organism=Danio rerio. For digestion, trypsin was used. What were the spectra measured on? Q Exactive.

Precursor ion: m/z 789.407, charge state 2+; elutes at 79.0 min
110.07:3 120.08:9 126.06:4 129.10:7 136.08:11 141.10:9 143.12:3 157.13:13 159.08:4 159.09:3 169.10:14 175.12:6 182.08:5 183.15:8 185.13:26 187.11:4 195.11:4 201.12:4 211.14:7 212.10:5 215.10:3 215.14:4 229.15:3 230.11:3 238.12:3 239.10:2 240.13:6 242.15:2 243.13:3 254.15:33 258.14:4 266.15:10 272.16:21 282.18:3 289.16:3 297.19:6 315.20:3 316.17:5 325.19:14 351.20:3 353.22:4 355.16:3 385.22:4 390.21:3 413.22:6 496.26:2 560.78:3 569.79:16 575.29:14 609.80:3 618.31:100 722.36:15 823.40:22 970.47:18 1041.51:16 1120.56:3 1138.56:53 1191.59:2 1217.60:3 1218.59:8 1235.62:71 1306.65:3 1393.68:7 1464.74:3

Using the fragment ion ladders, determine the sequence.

Precursor m/z 789.407, charge 2+, neutral mass 1576.799 Da.

From the C-terminus, the y series, with water plus one proton (19.018) as its origin:
y1 175.12: +156.10 = R
y2 289.16: +114.04 = N
y3 390.21: +101.05 = T
y5 575.29: +185.08 = a gap consistent with A + N, or G + Q
y6 722.36: +147.07 = F
y7 823.40: +101.04 = T
y8 970.47: +147.07 = F
y9 1041.51: +71.04 = A
y10 1138.56: +97.05 = P
y11 1235.62: +97.06 = P
y12 1306.65: +71.03 = A
y13 1393.68: +87.03 = S
From the final y ion to the whole peptide (MH+): 184.13 = a gap consistent with A + L/I

Start at 1.007 (a proton) and follow the b series from the N-terminus:
b2 185.13: +184.12 = a gap consistent with A + L/I
b3 272.16: +87.03 = S

Sequence with mass gaps: <184.12>SAPPAFTF<185.08>TNR.

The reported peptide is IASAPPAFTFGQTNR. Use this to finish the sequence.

IA accounts for the 184.12 gap (calc. 184.121).
GQ accounts for the 185.08 gap (calc. 185.080).
Calculated mass 1576.800 Da; observed 1576.799 Da.

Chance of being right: 99%
Fragment matches: {"175.12": "y1+", "289.16": "y2+", "390.21": "y3+", "575.29": "y5+", "722.36": "y6+", "823.40": "y7+", "970.47": "y8+", "1041.51": "y9+", "1138.56": "y10+", "569.79": "y10++", "1235.62": "y11+", "618.31": "y11++", "1306.65": "y12+", "1393.68": "y13+", "185.13": "b2+", "272.16": "b3+", "560.78": "y10-H2O++", "1217.60": "y11-H2O+", "1218.59": "y11-NH3+", "609.80": "y11-NH3++", "254.15": "b3-H2O+", "325.19": "b4-H2O+", "157.13": "a2+", "141.10": "int AP-CO", "159.08": "int AS", "169.10": "int AP", "195.11": "int PP", "212.10": "int QT-H2O", "230.11": "int QT", "266.15": "int APP", "316.17": "int PAF", "413.22": "int PPAF", "120.08": "imm. F"}